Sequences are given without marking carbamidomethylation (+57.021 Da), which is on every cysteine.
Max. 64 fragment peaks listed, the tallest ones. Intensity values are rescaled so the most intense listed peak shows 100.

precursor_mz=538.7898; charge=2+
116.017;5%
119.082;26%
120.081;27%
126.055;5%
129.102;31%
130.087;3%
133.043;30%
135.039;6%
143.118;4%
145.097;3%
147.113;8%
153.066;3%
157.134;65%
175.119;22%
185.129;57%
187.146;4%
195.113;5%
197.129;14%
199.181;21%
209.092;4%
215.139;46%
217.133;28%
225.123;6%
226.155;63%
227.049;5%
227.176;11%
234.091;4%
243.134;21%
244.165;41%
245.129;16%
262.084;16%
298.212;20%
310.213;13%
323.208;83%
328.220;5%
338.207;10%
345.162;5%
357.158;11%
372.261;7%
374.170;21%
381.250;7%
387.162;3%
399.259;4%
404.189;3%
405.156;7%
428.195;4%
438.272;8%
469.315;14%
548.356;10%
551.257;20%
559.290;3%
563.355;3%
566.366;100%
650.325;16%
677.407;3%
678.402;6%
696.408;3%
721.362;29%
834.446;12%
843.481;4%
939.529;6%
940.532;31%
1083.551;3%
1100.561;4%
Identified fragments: y1 +R (175.119), y3 +ND (404.189), y4 +F (551.257), y5 +V (650.325), y6 +A (721.362), y7 +I (834.446), b2 +EL (243.134), y3-17 (387.162), b2-18 (225.123), b3-18 (338.207), a2 (215.139), a3 (328.220), LIA internal (298.212), imm F (120.081)
Candidates, best first:
1) ELIAVFNDR [99%]
Molecular formula: C48H77N13O15
Monoisotopic mass: 1075.5662 Da
Bond coverage: 6 of 8
Residues the ladder does not order: E1-L2, N7-D8

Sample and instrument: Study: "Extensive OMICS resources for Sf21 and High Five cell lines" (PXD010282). The study covers Spodoptera frugiperda and Trichoplusia ni. Experimental condition: strain: Sf21; material: cells; extract: tryptic peptides, high pH reversed-phase prefractionated; method: MaxQuant Andromeda peak list, HCD FTMS. Digestion enzyme: trypsin. Peaks come from MaxQuant's processed lists, in which most multiply charged fragments are given as 1+.